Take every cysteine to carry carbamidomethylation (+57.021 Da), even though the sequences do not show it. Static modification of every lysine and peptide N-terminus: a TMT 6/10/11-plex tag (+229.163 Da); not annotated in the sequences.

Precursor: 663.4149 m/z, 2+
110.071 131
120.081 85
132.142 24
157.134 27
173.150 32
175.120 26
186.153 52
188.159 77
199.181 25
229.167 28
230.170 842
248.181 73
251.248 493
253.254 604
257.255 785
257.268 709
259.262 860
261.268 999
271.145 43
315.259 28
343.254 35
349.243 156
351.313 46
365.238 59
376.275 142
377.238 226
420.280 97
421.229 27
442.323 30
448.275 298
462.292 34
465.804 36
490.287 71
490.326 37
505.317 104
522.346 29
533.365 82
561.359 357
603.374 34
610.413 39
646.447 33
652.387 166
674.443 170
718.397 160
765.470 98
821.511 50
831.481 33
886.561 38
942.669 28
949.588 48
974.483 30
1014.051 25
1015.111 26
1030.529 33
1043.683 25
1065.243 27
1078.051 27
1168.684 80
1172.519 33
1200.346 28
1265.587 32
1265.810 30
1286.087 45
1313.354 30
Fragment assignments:
mz,ion
376.275,y1
505.317,y2
652.387,y3
765.470,y4
949.588,y6
377.238,b1
448.275,b2
561.359,b3
674.443,b4
821.511,b5
349.243,a1
420.280,a2
533.365,a3
646.447,a4
120.081,immonium F
230.170,cleaved tag
Top candidate: FALIFEK (confidence 50%); alternatively FALLFEK (confidence 50%)
Mass alone cannot separate the I and L versions.
Measured neutral mass: 1324.815 Da

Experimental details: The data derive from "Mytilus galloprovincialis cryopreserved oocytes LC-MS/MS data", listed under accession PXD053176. Species: Mytilus galloprovincialis. Digestion was done with trypsin. Instrument for these spectra: LTQ Orbitrap Elite.